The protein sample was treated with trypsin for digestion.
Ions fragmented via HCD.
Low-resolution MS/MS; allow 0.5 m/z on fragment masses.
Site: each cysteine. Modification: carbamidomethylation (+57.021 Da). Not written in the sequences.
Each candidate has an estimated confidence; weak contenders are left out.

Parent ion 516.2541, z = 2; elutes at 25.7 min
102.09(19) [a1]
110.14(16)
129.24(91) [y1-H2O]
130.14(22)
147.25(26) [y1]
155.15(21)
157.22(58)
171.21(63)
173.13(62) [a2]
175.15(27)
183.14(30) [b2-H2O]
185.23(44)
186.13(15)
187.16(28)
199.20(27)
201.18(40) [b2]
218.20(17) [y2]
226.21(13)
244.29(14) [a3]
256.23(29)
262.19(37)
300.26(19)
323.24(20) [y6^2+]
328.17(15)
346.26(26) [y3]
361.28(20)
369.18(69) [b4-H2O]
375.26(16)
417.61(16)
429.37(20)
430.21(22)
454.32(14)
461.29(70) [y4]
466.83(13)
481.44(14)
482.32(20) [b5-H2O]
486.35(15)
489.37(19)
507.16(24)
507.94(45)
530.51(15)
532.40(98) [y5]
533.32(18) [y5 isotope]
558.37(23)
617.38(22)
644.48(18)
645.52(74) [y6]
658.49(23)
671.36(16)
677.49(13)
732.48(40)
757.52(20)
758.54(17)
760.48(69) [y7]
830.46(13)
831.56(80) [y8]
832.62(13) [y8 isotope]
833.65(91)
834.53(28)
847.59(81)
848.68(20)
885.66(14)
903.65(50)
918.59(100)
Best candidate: EAADLADQAK
Conf.: 99%
Could also be: none
PTMs: none
Chemical formula: C42H70N12O18
Theoretical neutral mass: 1030.4931 Da
Intensity explained: 40%
Cleavages seen: 8 of 9
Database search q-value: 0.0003
Observed mass: 1030.494 Da